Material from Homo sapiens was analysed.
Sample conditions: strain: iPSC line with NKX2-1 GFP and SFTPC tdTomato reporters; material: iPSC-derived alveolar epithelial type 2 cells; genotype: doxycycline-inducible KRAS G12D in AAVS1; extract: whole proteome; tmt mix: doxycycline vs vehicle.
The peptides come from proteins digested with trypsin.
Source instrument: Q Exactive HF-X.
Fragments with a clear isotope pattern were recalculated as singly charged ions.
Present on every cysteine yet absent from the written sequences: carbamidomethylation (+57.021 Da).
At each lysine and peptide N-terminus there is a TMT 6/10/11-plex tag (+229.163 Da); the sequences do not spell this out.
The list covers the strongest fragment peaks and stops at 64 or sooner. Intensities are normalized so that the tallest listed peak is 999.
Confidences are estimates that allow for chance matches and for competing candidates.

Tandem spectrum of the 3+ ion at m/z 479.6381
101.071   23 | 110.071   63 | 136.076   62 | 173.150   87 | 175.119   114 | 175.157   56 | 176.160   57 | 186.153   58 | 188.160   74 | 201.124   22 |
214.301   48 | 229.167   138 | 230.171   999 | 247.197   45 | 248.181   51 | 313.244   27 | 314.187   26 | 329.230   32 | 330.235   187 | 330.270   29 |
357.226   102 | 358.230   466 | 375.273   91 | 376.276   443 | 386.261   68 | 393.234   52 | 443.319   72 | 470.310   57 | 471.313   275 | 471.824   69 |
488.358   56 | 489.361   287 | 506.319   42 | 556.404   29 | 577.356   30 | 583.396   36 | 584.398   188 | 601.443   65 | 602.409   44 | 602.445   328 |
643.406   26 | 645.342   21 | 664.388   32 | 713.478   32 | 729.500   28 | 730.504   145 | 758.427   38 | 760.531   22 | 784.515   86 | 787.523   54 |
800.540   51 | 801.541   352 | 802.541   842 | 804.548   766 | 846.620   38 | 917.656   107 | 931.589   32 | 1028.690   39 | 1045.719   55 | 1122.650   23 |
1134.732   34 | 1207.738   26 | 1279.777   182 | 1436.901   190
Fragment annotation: Imm-Q at 101.071; Imm-Y at 136.076; y1 at 175.119; tag ion at 230.171; b1 at 393.234; b2 at 506.319; b3 at 577.356; y3-17 at 643.406; b4 at 664.388; y6 at 931.589; b6 at 1134.732; parent at 1436.901
Potential peptides:
1. YIASLKQR 90%
Mods: only the fixed ones; Monoisotopic mass: 1435.8917 Da; Precursor error: +0.6 ppm; Explained intensity: 20%; Bonds covered: 6 of 7; Protein: Proteasome subunit alpha type-7 (PSMA7, O14818); Residues: 110-117; Protein's organism: Homo sapiens